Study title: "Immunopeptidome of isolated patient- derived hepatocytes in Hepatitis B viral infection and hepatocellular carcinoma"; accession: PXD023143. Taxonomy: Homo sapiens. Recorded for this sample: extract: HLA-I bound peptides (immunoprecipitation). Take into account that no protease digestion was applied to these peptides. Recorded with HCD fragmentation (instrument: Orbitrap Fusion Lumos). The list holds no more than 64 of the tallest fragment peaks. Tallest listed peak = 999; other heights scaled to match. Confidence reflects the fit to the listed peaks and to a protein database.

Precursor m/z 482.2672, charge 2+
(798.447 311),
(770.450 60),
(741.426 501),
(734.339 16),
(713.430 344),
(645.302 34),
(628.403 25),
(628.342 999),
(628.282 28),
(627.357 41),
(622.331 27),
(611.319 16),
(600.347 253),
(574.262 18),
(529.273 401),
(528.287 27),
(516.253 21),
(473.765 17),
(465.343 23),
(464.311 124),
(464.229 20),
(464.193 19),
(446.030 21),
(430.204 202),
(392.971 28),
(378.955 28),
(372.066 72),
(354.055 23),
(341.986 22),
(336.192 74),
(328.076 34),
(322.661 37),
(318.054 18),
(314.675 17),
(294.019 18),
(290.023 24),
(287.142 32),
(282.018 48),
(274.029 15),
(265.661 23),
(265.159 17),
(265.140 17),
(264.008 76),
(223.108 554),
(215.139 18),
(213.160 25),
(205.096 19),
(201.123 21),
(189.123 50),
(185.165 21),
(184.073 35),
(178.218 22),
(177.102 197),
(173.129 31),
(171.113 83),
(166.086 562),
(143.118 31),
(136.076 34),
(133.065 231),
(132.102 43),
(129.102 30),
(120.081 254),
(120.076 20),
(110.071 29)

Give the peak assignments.
- y1 +F, 166.09
- y2 +G, 223.11
- y3 +L, 336.19
- b4, 430.20
- b5 +V, 529.27
- b5²⁺, 265.14
- b6 +V, 628.34
- b6²⁺, 314.68
- b7 +L, 741.43
- b8 +G, 798.45
- y2-H2O, 205.10
- b6-NH3, 611.32
- a6, 600.35
- a7, 713.43
- a8, 770.45
- LG-CO internal, 143.12
- LG internal, 171.11
- VL-CO internal, 185.17
- VL internal, 213.16
- Imm-F, 120.08

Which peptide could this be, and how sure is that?
1. RASDVVLGF [very strong]

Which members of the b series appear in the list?
b4, b5, b6, b7 and b8.

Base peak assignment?
What appears at m/z 628.342 is b6, namely the first 6 residues (RASDVV), charge 1+.

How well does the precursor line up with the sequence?
That is an error of +1.4 ppm, since the calculated m/z is 482.2665.